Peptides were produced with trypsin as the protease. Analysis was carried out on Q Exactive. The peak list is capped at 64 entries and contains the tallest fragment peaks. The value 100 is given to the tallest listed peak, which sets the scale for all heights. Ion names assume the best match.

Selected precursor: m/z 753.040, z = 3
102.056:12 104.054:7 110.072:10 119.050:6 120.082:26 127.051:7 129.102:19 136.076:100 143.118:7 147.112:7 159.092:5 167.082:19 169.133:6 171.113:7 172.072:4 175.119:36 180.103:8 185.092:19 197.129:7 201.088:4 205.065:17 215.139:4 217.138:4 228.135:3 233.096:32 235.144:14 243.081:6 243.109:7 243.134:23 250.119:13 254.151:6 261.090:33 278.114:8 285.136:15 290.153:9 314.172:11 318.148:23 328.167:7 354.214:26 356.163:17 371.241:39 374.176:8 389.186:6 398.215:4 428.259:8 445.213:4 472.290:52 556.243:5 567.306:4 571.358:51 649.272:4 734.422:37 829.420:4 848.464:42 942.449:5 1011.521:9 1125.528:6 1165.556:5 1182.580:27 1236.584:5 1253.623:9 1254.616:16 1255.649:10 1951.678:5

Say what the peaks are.
102.056 is a(1), 104.054 is Imm-M, 136.076 is Imm-Y, 143.118 is int GI-CO, 169.133 is int PV-CO, 171.113 is int GI, 172.072 is int GN, 175.119 is y(1), 197.129 is int PV, 201.088 is int EA, 205.065 is int M(ox)G, 215.139 is int IE-CO, 228.135 is y(4)-NH3++, 233.096 is a(2), 243.081 is b(2)-H2O, 243.109 is int AGN, 243.134 is int IE, 250.119 is int NY-CO, 261.090 is b(2), 278.114 is int NY, 314.172 is int IEA, 318.148 is int IM(ox)G, 354.214 is y(3)-NH3, 356.163 is b(3)-H2O, 371.241 is y(3), 374.176 is b(3), 389.186 is int AIM(ox)G, 445.213 is int MIEA, 472.290 is y(4), 556.243 is b(5)-H2O, 571.358 is y(5), 734.422 is y(6), 848.464 is y(7), 1011.521 is y(8), 1165.556 is y(10)-NH3, 1182.580 is b(12)-CH4SO, 1253.623 is y(11)

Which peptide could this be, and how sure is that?
EMIEAIM(ox)GIAGNYNYVTPVR
Reliability: secure

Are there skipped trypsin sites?
No, none.

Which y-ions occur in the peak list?
y1, y3, y4, y5, y6, y7, y8 and y11.